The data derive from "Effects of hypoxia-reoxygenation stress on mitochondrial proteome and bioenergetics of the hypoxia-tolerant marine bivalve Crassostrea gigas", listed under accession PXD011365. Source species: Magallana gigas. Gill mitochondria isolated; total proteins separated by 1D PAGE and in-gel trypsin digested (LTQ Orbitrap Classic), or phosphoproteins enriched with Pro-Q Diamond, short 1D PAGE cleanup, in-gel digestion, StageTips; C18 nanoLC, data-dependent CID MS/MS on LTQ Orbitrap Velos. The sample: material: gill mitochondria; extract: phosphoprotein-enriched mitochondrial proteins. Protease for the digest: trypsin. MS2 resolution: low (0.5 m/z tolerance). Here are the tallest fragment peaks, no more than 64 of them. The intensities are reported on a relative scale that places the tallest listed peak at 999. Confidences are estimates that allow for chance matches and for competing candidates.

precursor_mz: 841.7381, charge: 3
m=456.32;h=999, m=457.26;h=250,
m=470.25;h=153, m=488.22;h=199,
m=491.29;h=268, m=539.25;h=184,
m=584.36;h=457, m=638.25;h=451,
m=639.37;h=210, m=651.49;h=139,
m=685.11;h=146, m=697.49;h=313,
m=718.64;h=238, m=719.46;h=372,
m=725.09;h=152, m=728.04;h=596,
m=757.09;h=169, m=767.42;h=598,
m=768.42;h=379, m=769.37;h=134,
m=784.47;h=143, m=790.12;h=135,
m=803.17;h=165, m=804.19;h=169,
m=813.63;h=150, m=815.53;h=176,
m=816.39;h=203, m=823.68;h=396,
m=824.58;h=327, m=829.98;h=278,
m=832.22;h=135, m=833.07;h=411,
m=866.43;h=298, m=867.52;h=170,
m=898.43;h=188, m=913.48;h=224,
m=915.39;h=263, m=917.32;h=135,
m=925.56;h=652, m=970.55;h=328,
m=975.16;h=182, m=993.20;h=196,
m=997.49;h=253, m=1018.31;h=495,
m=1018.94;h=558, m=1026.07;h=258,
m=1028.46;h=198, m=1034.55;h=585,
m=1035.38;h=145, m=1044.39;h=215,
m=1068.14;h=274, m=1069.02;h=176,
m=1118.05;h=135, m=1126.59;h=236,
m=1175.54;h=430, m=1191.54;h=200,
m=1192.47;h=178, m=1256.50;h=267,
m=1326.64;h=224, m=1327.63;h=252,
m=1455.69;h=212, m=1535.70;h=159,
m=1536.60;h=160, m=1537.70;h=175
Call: SDSVVSVENGTFSWDSELQPALR, very high
Molecular formula: C109H167N29O40
Calculated monoisotopic mass: 2522.1925 Da
Mass error: -0.0 ppm
Share of listed intensity explained: 37%
Bond coverage: 14 of 22
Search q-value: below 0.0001
Precursor neutral mass: 2522.192 Da
Residues whose order the peaks leave open: S1-S3, E8-N9, G10-T11, S13-W14, S16-E17, P20-L22
Annotated peaks: y4 456.32 | y4+i 457.26 | b5-H2O 470.25 | b5 488.22 | y5 584.36 | y11^2 651.49 | y6 697.49 | y12^2 725.09 | y14^2 804.19 | y8 913.48 | b9 917.32 | y16^2 925.56 | b18^2 970.55 | y17^2 975.16 | y18^2 1018.94 | y9 1028.46 | b19^2 1034.55 | y19^2 1068.14 | y20^2 1118.05 | b22^2 1175.54